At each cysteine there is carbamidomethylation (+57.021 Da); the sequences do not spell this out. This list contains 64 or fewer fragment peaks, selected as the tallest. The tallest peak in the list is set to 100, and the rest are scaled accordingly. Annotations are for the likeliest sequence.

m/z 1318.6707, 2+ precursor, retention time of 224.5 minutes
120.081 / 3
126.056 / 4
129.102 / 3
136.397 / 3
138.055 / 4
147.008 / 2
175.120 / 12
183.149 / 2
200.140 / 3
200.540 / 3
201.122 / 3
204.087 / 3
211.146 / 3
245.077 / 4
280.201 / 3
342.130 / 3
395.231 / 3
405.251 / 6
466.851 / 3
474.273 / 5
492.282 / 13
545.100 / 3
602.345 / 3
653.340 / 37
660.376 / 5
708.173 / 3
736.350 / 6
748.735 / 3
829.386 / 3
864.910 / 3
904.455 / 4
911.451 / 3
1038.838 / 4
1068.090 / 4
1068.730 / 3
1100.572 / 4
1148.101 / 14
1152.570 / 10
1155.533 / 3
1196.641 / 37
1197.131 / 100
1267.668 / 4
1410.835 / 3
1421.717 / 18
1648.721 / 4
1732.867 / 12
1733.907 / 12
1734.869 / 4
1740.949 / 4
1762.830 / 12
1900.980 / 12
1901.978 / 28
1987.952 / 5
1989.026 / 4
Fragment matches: 120.081 = F immonium, 175.120 = y1, 245.077 = b2, 342.130 = b3, 395.231 = int PPLS, 405.251 = int PPPL, 492.282 = int PPPLS, 653.340 = y5, 736.350 = b7, 904.455 = b9, 1148.101 = y22^2, 1152.570 = y10, 1196.641 = y23^2, 1421.717 = y13, 1732.867 = y16, 1900.980 = y18
Call: DEPPPLSPAPLTPATPSSLDPFFSR, highly likely, 90%
Monoisotopic mass: 2635.3170 Da | Precursor mass error: +3.7 ppm | Bond coverage: 8 of 24 | Organism: Homo sapiens | Observed mass: 2635.327 Da | Residues the ladder does not order: D1-E2, P4-S7, P8-A9, P10-T12, P13-T15, P16-D20, P21-S24

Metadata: Source organism: Homo sapiens. Recorded for this sample: material: formalin-fixed paraffin-embedded tumor tissue; clinical group: diffuse large B-cell lymphoma; mixed: patient tumor and super-SILAC cell line standard; extract: tryptic peptides, strong anion exchange fractionation. For digestion, trypsin was used. For these spectra the fragmentation method was HCD.